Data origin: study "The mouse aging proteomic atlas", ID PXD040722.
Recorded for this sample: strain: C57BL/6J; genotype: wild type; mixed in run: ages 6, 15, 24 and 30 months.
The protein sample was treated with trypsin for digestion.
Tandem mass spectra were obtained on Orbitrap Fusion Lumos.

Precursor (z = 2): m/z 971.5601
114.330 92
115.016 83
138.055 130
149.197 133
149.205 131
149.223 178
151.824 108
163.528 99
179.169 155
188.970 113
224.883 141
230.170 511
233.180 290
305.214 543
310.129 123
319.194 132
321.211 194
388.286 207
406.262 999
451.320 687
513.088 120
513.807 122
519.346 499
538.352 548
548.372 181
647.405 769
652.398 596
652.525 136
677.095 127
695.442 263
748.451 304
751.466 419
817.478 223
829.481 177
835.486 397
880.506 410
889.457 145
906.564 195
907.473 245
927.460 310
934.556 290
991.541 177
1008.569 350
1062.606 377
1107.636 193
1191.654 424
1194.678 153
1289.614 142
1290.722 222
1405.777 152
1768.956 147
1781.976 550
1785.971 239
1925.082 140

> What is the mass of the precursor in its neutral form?
In daltons, 1941.106, from (m/z − 1.00728) × 2.

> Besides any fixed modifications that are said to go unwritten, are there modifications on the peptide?
Yes, the following: a TMTpro tag on the N-terminus and a TMTpro tag on K12.

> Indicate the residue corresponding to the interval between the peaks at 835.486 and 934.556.
Peak-to-peak difference 99.070; matches valine (V), residue mass 99.068.

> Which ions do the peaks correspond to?
451.32 is y1+ +K(+304.21), 538.35 is y2+ +S, 652.40 is y3+ +N, 751.47 is y4+ +V, 880.51 is y5+ +E, 1008.57 is y6+ +Q, 1107.64 is y7+ +V, 1194.68 is y8+ +S, 406.26 is b1+ +(+304.21)-T, 519.35 is b2+ +I, 647.41 is b3+ +Q, 748.45 is b4+ +T, 835.49 is b5+ +S, 934.56 is b6+ +V, 1062.61 is b7+ +Q, 1191.65 is b8+ +E, 1290.72 is b9+ +V, 991.54 is y6-NH3+, 817.48 is b5-H2O+, 906.56 is a6+, 305.21 is intact tag

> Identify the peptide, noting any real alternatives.
(+304.21)-TIQTSVQEVNSK(+304.21)
Estimated probability: 99%

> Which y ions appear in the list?
y1, y2, y3, y4, y5, y6, y7 and y8.

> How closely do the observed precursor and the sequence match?
Theoretical m/z = 971.5587, thus error = +1.5 ppm.

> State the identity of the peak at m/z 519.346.
mz=519.346; ion=b2+; description=the first 2 residues (TI), charge 1+